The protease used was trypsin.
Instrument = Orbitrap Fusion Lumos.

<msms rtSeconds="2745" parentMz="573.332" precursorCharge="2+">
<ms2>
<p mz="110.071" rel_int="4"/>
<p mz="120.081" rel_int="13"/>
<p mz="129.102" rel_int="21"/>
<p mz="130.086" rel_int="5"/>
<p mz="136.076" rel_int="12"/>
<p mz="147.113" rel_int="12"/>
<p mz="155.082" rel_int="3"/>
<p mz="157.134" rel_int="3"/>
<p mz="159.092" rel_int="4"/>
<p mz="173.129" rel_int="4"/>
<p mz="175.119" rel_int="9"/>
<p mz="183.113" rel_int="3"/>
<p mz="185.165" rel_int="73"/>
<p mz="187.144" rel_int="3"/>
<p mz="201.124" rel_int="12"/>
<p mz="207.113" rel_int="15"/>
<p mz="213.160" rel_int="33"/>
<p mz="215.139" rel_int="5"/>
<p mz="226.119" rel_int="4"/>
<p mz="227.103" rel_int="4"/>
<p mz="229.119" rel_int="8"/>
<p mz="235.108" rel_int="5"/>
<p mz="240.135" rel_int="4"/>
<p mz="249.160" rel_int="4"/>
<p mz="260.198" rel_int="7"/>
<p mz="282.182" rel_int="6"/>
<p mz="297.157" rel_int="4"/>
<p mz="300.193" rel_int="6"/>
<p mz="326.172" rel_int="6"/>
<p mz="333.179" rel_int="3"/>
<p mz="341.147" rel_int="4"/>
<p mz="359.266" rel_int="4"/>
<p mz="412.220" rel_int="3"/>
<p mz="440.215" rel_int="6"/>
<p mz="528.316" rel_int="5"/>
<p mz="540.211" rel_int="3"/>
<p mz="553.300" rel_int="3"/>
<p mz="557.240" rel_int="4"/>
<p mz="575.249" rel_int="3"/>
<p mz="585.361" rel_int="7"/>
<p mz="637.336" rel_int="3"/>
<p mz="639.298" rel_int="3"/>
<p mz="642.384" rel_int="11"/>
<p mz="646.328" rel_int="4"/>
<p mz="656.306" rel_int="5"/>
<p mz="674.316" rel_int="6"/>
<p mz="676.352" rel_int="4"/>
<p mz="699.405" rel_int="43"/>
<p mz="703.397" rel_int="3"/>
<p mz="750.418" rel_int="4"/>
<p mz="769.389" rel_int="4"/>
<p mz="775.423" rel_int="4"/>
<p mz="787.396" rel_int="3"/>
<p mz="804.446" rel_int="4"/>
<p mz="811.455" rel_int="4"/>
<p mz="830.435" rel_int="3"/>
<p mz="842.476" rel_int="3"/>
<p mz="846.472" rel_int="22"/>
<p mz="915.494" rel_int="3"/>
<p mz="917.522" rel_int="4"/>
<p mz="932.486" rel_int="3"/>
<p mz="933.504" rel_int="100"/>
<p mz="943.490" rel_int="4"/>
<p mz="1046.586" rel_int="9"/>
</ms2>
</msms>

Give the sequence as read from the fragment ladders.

The uncharged mass of the precursor at m/z 573.332 (2+) is 1144.649 Da.

Reading from the C-terminal end, the y series starts at water plus a proton (19.018):
y1 147.113: +128.095 = K
y2 260.198: +113.085 = L/I
y3 359.266: +99.068 = V
y5 585.361: +226.095 = a gap consistent with E + P
y6 642.384: +57.023 = G
y7 699.405: +57.021 = G
y8 846.472: +147.067 = F
y9 933.504: +87.032 = S
y10 1046.586: +113.082 = L/I
How far from the last y ion to MH+? 99.07 = V

Start at 1.007 (a proton) and follow the b series from the N-terminus:
b2 213.160: +212.153 = a gap consistent with L/I + V
b3 300.193: +87.033 = S
b(n) 787.396: +487.203 = a stretch that the mass alone does not identify
From the final b ion to the whole peptide (MH+ minus water): 340.25 = a stretch that the mass alone does not identify

From these steps alone: VLSFGG[226.095]VLK. Any L could be I.

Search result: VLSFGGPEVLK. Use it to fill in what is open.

226.095: PE, 226.095 by calculation
The peptide's calculated mass is 1144.649 Da.

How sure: 0.99
Fragment annotation: 120.081 = imm(F), 129.102 = y1-H2O, 130.086 = y1-NH3, 147.113 = y1, 155.082 = int. GP, 173.129 = int. LS-CO, 183.113 = int. LS-H2O, 185.165 = a2, 201.124 = int. LS, 207.113 = int. SF-CO, 213.160 = b2, 227.103 = int. PE, 229.119 = int. EV, 235.108 = int. SF, 260.198 = y2, 282.182 = b3-H2O, 300.193 = b3, 326.172 = int. PEV, 341.147 = int. GGPE, 359.266 = y3, 585.361 = y5, 642.384 = y6, 699.405 = y7, 769.389 = b8-H2O, 787.396 = b8, 846.472 = y8, 915.494 = y9-H2O, 933.504 = y9, 1046.586 = y10